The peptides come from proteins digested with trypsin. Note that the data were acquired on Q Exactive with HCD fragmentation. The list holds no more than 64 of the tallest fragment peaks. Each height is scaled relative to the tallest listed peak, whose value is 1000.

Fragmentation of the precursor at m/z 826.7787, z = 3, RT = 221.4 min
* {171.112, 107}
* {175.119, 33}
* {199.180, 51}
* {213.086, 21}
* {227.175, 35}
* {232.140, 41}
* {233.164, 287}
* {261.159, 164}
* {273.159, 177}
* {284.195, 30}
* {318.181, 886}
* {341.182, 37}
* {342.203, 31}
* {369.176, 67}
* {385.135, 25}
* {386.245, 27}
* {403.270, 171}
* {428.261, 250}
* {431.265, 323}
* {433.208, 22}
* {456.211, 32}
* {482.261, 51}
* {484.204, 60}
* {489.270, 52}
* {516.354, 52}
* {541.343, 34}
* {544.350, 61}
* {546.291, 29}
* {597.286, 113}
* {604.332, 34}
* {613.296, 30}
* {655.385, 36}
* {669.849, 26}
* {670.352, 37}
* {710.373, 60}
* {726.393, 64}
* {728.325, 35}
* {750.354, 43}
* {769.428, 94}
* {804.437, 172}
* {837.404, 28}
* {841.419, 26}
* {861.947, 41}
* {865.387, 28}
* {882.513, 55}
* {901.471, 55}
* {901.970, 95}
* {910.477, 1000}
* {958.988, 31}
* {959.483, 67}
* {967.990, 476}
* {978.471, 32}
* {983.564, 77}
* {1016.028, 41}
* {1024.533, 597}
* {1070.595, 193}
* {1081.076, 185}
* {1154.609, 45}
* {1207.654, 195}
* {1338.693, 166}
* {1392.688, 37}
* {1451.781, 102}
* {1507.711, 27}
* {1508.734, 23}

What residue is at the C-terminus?
R, arginine.

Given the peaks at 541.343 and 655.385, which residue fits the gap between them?
The match is asparagine (N): gap 114.042, residue mass 114.043.

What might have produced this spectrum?
GLFIIDPDGVIMHSTINNLPVGR
Conf.: 0.99

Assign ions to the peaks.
[(171.112, "b2"), (175.119, "y1"), (199.180, "II-CO internal"), (213.086, "DP internal"), (227.175, "II internal"), (232.140, "y2"), (233.164, "LF-CO internal"), (261.159, "LF internal"), (318.181, "b3"), (342.203, "IID internal"), (369.176, "PDGV internal"), (385.135, "DPDG internal"), (403.270, "a4"), (428.261, "y4"), (431.265, "b4"), (482.261, "PDGVI internal"), (489.270, "FIID internal"), (516.354, "a5"), (541.343, "y5"), (544.350, "b5"), (604.332, "y11++"), (655.385, "y6"), (669.849, "y12++"), (670.352, "y12++ M+1"), (726.393, "y13++"), (769.428, "y7"), (804.437, "y15++"), (861.947, "y16++"), (882.513, "y8"), (901.471, "y17-H2O++"), (901.970, "y17-NH3++"), (910.477, "y17++"), (958.988, "y18-H2O++"), (959.483, "y18-NH3++"), (967.990, "y18++"), (983.564, "y9"), (1016.028, "y19-NH3++"), (1024.533, "y19++"), (1070.595, "y10"), (1081.076, "y20++"), (1154.609, "y21++"), (1207.654, "y11"), (1338.693, "y12"), (1451.781, "y13")]

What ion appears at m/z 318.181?
m/z 318.181 represents b3, namely the first 3 residues (GLF), charge 1+.